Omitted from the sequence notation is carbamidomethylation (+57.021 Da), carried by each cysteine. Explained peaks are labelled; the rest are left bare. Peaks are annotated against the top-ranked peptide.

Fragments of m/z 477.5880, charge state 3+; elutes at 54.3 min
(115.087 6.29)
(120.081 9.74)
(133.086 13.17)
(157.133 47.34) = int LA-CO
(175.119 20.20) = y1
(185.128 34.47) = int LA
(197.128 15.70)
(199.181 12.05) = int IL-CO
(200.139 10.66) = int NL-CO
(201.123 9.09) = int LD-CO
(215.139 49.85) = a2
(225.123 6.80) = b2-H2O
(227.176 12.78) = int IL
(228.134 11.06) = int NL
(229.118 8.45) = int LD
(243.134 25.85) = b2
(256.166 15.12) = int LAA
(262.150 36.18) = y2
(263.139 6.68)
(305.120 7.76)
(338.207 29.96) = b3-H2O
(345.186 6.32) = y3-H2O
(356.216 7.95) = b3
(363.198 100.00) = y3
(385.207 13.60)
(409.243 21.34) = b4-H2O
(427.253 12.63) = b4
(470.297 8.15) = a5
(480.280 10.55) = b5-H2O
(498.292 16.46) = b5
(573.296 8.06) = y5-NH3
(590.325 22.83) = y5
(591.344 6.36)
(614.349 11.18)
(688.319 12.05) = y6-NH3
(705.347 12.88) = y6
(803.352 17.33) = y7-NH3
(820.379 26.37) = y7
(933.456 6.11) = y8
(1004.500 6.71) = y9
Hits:
* EILAALDDNLTSR [99%]
PTMs: none
Formula: C60H103N17O23
Calculated monoisotopic mass: 1429.7413 Da
Matched intensity: 87%
Bonds covered: 10 of 12
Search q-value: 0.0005
Species: Psylliodes chrysocephalus

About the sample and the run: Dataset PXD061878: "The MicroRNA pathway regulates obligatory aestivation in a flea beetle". Organism: Psylliodes chrysocephalus. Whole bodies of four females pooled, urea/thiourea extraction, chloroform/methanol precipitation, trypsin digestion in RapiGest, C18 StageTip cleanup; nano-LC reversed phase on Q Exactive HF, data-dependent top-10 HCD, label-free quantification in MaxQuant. Recorded for this sample: material: whole body, adult females (pool of 4). Proteins were subjected to digestion with trypsin. The peptide ions were fragmented by HCD.